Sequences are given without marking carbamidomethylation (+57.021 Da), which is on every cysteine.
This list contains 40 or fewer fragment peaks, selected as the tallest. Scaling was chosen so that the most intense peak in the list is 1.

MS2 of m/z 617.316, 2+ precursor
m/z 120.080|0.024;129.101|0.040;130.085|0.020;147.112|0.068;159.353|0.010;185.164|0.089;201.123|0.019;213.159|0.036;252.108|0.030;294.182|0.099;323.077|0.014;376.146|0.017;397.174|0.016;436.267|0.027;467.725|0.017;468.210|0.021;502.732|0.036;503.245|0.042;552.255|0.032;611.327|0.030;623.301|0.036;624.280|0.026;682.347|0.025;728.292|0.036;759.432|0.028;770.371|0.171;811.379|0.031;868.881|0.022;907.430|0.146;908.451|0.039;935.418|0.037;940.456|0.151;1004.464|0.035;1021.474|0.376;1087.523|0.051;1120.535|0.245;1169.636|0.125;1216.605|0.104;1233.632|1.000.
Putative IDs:
#1 LVNHFAEEFK, high, 99%
Molecular formula: C58H84N14O16
Calculated monoisotopic mass: 1232.6190 Da
Matched intensity: 80%
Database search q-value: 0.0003
Stretches of unproven order: A6-E8
Assignments: 1233.63 = prec, 1021.47 = y8, 1120.54 = y9, 770.37 = y6, 940.46 = b8, 907.43 = y7, 294.18 = y2, 185.16 = a2, 147.11 = y1, 1087.52 = b9, 129.10 = y1-18, 502.73 = y8-17(2+), 623.30 = y5, 213.16 = b2, 1004.46 = y8-17, 552.26 = y9-17(2+), 611.33 = b5, 252.11 = int. NH, 120.08 = immonium F, 130.09 = y1-17

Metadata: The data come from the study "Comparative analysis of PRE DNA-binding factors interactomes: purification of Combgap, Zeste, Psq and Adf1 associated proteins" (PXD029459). Taxonomy: Drosophila melanogaster. Recorded for this sample: strain: S2 cells; material: nuclear extract; extract: immunoprecipitation eluate. Protein cleavage by trypsin. The spectra were recorded on Orbitrap Fusion Lumos.